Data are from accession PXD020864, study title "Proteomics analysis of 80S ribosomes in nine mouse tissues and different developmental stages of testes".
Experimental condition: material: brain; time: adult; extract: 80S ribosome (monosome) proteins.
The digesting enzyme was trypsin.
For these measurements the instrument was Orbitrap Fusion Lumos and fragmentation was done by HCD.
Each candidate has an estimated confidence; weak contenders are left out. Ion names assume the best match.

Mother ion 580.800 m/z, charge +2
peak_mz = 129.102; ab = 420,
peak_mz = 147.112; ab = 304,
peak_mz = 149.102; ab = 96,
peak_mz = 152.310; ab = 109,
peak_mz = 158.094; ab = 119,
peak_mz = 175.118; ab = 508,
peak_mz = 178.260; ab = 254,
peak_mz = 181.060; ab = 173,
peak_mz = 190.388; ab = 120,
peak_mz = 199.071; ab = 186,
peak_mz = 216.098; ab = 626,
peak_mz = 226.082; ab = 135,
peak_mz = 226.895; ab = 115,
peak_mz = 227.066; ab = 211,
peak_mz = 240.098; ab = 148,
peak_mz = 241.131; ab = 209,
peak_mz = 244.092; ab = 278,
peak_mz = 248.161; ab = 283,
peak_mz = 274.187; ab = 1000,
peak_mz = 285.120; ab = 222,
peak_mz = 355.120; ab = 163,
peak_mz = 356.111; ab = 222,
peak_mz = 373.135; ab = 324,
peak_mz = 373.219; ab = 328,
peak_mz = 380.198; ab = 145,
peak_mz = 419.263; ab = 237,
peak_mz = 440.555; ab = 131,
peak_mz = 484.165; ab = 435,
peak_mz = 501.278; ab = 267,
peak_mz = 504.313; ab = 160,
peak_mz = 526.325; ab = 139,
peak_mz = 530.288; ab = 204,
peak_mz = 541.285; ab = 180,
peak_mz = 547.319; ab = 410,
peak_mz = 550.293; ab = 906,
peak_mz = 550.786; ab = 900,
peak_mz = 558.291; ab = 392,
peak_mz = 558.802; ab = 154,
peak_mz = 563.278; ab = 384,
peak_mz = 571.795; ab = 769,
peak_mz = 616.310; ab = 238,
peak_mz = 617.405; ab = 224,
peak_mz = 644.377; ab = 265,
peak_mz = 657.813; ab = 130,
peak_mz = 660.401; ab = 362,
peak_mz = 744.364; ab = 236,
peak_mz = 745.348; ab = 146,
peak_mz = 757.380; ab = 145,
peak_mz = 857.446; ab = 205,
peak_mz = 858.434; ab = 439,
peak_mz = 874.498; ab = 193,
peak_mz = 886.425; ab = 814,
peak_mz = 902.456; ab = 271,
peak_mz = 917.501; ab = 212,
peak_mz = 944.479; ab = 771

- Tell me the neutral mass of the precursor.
  1159.585 Da, found by subtracting 1.00728 from the m/z and multiplying the difference by 2.

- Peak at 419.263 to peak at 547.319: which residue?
  The gap amounts to 128.056; the matching residue is glutamine (Q) at residue mass 128.059.

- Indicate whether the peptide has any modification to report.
  Yes: carbamylation on K7.

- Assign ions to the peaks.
  m/z 147.112: y1
m/z 248.161: y2
m/z 419.263: y3
m/z 547.319: y4
m/z 660.401: y5
m/z 917.501: y7
m/z 244.092: b2
m/z 373.135: b3
m/z 129.102: y1-H2O
m/z 530.288: y4-NH3
m/z 226.082: b2-H2O
m/z 227.066: b2-NH3
m/z 355.120: b3-H2O
m/z 356.111: b3-NH3
m/z 484.165: b4-NH3
m/z 216.098: a2
m/z 571.795: p-H2O^2

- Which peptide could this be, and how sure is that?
  QDEQLQK(+43.01)TK (fairly high)

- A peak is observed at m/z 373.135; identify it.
  m/z: 373.135 | Ion: b3 | Description: the first 3 residues (QDE), charge 1+

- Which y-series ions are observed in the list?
  y1, y2, y3, y4, y5 and y7.